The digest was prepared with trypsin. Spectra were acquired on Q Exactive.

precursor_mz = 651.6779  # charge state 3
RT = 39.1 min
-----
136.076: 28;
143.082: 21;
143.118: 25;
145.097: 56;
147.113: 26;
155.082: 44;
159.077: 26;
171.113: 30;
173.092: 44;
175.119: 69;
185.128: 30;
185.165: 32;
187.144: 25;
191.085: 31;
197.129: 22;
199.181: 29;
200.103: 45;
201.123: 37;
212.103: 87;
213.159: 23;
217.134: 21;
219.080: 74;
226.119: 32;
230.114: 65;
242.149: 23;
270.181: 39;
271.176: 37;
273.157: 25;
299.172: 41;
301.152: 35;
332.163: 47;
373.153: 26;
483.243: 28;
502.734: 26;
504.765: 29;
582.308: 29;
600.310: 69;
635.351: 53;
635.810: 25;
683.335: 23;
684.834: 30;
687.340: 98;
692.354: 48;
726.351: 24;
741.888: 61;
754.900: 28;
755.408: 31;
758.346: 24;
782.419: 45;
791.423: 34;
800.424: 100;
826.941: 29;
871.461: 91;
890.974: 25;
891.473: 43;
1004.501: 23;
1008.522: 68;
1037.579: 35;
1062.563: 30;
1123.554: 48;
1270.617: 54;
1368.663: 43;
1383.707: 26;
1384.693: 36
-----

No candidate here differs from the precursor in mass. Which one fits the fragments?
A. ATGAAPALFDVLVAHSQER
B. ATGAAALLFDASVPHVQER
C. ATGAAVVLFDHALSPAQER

C, that is, ATGAAVVLFDHALSPAQER. Number of matched b and y ions: 8 for A, 7 for B and 19 for C.

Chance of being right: 99%
Labelled peaks: 143.082 -> int. AA | 143.118 -> int. AV-CO | 145.097 -> a2 | 155.082 -> b2-H2O | 159.077 -> int. TG | 171.113 -> int. AV | 173.092 -> b2 | 175.119 -> y1 | 185.128 -> int. AL | 185.165 -> int. VL-CO | 200.103 -> int. AQ | 201.123 -> int. LS | 212.103 -> b3-H2O | 213.159 -> int. VL | 230.114 -> b3 | 242.149 -> int. AAV | 270.181 -> int. AVV | 273.157 -> a4 | 299.172 -> int. GAAV | 301.152 -> b4 | 504.765 -> y9++ | 600.310 -> y5 | 635.810 -> y11++ | 687.340 -> y6 | 692.354 -> y12++ | 741.888 -> y13++ | 782.419 -> y7-H2O | 791.423 -> y14++ | 800.424 -> y7 | 826.941 -> y15++ | 871.461 -> y8 | 890.974 -> y17++ | 891.473 -> y17++ isotope | 1008.522 -> y9 | 1123.554 -> y10 | 1270.617 -> y11 | 1383.707 -> y12